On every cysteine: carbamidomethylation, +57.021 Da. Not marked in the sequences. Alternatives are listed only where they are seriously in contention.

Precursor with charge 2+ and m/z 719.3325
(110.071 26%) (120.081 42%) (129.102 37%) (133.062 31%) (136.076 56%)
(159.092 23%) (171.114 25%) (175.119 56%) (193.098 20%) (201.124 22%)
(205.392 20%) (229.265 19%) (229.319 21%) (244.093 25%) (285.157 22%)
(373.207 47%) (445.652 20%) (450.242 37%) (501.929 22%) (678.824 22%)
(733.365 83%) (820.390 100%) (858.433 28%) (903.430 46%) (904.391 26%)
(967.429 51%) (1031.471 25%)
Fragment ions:
175.119	y1 +R
450.242	y3 +FQ
733.365	y6 +PAD
820.390	y7 +S
967.429	y8 +M[Oxidation]
171.114	b2 +LG
285.157	b3 +N
903.430	y8-64
120.081	imm(F)
159.092	imm(W)
Interpretation: LGNWM[Oxidation]SPADFQR [0.99]
Molecular formula: C63H92N18O19S
Monoisotopic mass: 1436.6507 Da
Error: -0.2 ppm
Bonds covered: 7 of 11
Organism: Homo sapiens

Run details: The analysed material came from Homo sapiens. Proteolytic enzyme: trypsin. Fragmentation: HCD; instrument: Orbitrap Exploris 480.